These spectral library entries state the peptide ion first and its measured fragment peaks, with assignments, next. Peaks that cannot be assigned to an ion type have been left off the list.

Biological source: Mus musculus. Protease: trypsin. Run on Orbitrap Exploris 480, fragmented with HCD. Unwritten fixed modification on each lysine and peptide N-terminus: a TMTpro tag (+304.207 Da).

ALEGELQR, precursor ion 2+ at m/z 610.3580
  157.11 5 y1-H2O
  158.09 12 y1-NH3
  175.12 100 y1
  286.15 20 y2-NH3
  298.11 6 internal EGE-H2O
  300.16 9 internal LEG
  303.18 9 y2
  305.22 22 tag ion
  316.12 6 internal EGE
  348.26 7 a1
  376.25 25 b1
  399.24 13 y3-NH3
  416.27 45 y3
  429.20 11 internal LEGE
  489.34 21 b2
  585.31 8 y5-NH3
  602.33 85 y5
  618.38 31 b3
  675.41 29 b4
  731.37 11 y6
  776.45 16 a5
  804.45 82 b5
  844.46 22 y7
  889.54 5 a6
  917.53 17 b6
P(correct): 99%

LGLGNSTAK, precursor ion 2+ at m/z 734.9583
  305.22 78 tag ion
  390.31 49 a1
  418.30 100 b1
  451.32 82 y1
  475.32 74 b2
  522.36 50 y2
  560.41 22 a3
  588.41 45 b3
  605.40 7 y3-H2O
  623.41 27 y3
  645.43 25 b4
  710.44 47 y4
  725.95 10 precursor-H2O 2+
  731.48 10 a5
  759.47 32 b5
  818.51 8 a6
  824.49 33 y5
  846.51 26 b6
  881.51 60 y6
  919.56 10 a7
  929.55 13 b7-H2O
  947.56 28 b7
  994.59 21 y7
  1018.60 29 b8
  1034.59 9 y8-NH3
  1051.62 67 y8
P(correct): 99%